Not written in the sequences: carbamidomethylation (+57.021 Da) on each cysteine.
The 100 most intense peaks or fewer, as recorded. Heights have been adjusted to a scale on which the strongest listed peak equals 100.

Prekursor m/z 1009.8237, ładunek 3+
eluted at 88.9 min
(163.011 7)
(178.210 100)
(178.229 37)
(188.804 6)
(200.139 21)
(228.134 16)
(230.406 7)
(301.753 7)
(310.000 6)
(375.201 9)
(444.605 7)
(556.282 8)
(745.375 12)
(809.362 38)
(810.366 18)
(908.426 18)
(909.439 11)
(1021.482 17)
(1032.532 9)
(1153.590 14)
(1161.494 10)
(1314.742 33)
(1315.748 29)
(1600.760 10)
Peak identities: 200.139 [a2] | 228.134 [b2] | 375.201 [b3] | 809.362 [y6] | 810.366 [y6 isotope] | 908.426 [y7]
Putative IDs:
#1 NLFEDQNTLTSICEK[GG]VIVPNM[Oxidation]EFR (prob. 0.60)
#2 anything else (prob. 0.40)

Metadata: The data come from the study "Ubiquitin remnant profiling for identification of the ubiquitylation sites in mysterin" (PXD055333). The sample was taken from Homo sapiens. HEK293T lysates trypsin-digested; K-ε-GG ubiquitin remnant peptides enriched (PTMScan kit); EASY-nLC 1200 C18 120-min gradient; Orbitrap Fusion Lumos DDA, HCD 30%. Experimental condition: strain: HEK293T; material: cells; genotype: mysterin RING finger mutant (H4014N) overexpression; extract: K-ε-GG ubiquitin remnant peptide enrichment. Protein cleavage by trypsin. The peptide ions were fragmented by HCD; the mass spectrometer was Orbitrap Fusion Lumos.